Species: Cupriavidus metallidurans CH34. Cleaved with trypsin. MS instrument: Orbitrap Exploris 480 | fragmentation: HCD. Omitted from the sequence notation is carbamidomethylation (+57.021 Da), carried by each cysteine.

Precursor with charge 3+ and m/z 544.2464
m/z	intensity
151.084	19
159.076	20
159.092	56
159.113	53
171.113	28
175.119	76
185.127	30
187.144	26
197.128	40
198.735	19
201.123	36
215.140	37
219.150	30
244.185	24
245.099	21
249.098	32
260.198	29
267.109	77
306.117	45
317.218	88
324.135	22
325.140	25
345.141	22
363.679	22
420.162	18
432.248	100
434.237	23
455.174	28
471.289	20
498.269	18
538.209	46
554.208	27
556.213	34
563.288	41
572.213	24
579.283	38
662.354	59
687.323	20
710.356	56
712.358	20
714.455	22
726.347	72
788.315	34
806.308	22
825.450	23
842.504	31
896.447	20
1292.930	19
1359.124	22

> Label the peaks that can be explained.
432.248: y(4)+ | 317.218: y(3)+ | 267.109: b(2)+ | 726.347: y(6)+ | 662.354: y(6)-CH4SO+ | 159.113: y(3)++ | 538.209: b(5)-H2O+ | 306.117: b(3)-H2O+ | 579.283: y(5)+ | 556.213: b(5)+ | 788.315: b(7)-H2O+ | 249.098: b(2)-H2O+ | 260.198: y(2)+ | 171.113: internal GL | 455.174: b(4)+ | 363.679: y(6)++ | 324.135: b(3)+ | 806.308: b(7)+

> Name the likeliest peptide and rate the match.
EHGMTYSVFM[+15.9949]N[+0.9840]GLK (confidence 0.98)

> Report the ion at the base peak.
For m/z 432.248, the assignment is y(4)+: the last 4 residues (NGLK), charge 1+.

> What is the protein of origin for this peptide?
Large ribosomal subunit protein bL20 (rplT, Q1LP77), residues 71 to 84.

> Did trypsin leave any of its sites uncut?
None.

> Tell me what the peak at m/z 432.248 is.
The ion y(4)+ accounts for m/z 432.248: the last 4 residues (NGLK), charge 1+.